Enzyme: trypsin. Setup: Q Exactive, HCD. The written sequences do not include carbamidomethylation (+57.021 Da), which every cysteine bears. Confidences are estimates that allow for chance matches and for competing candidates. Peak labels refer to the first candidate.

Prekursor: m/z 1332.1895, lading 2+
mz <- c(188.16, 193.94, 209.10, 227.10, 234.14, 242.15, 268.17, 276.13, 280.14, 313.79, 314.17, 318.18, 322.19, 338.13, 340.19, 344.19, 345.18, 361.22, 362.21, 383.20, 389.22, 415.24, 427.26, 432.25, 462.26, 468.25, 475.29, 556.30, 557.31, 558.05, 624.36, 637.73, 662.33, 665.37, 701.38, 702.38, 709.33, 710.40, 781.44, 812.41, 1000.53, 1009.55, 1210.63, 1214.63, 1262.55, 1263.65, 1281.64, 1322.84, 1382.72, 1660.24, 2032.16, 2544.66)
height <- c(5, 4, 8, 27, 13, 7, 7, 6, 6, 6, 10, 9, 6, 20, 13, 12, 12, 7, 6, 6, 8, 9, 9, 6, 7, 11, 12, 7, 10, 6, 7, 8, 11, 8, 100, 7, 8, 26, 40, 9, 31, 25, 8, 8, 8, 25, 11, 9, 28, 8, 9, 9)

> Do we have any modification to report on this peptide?
None.

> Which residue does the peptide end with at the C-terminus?
Lysine, i.e. K.

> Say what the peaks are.
234.14 = y2 +SK; 362.21 = y3 +Q; 475.29 = y4 +L; 701.38 = y6 +PE; 1000.53 = y9 +GIE; 1214.63 = y11 +VD; 1382.72 = y13 +PA; 318.18 = b3 +LGF; 389.22 = b4 +A; 710.40 = b7 +IAH; 781.44 = b8 +A; 1009.55 = b10 +LD; 1210.63 = b12 +NS; 1281.64 = b13 +A; 344.19 = y3-H2O; 345.18 = y3-NH3; 812.41 = y7-H2O; 1263.65 = b13-H2O; 361.22 = a4; 209.10 = internal AH; 227.10 = internal EP; 242.15 = internal LQ; 268.17 = internal PAV; 276.13 = internal GFA; 280.14 = internal AHA; 322.19 = internal IAH; 340.19 = internal IEP; 383.20 = internal PAVD; 468.25 = internal PELQ

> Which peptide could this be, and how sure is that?
LGFAIAHALDNSAPAVDGIEPELQSK - 0.99